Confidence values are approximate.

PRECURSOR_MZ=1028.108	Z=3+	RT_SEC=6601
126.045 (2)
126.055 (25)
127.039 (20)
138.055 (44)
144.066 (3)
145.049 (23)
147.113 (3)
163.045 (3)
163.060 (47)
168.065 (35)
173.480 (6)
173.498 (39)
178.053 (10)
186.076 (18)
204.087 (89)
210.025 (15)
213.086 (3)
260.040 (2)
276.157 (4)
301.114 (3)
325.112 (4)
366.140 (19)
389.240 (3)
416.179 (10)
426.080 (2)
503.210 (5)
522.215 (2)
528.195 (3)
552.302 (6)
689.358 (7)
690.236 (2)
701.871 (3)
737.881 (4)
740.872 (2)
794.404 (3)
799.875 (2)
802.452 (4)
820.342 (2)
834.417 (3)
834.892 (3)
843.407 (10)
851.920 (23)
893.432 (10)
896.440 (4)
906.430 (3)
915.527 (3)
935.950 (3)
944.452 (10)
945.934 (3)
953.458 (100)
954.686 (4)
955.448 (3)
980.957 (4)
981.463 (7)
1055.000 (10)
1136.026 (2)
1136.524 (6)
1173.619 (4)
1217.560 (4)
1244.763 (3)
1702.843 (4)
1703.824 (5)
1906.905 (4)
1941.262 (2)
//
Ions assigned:
138.055 HexNAc fragment oxonium
144.066 HexNAc fragment oxonium
147.113 y1
168.065 HexNAc-2H2O oxonium
186.076 HexNAc-H2O oxonium
204.087 HexNAc oxonium
276.157 y2
301.114 b3
366.140 HexHexNAc oxonium
389.240 y3
528.195 Hex2HexNAc oxonium
552.302 y4
689.358 y5
701.871 y11++
794.404 y13++
802.452 y6
851.920 Y0++
915.527 y7
953.458 Y1++
1055.000 Y2++
1136.026 Y3++
1136.524 Y3++ 13C
1173.619 y9
1702.843 Y0
Candidates: {"DN[Glycan:HexNAc2Hex6]ATQEEILHYLEK selected as M+1": "90%"}
Formula: C126H201N21O67
Explained intensity: 56%
Cleavages seen: 10 of 13
Protein match: Prosaposin (Psap, Q61207)
Protein positions: 79-92
Species: Mus musculus
Stretches of unproven order: N2-A3, T4-Q5

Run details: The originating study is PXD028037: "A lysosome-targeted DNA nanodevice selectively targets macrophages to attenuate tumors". organism=Mus musculus. Protein digestion was performed with trypsin. The fragmentation method was HCD, and the measurements were made on Orbitrap Fusion Lumos.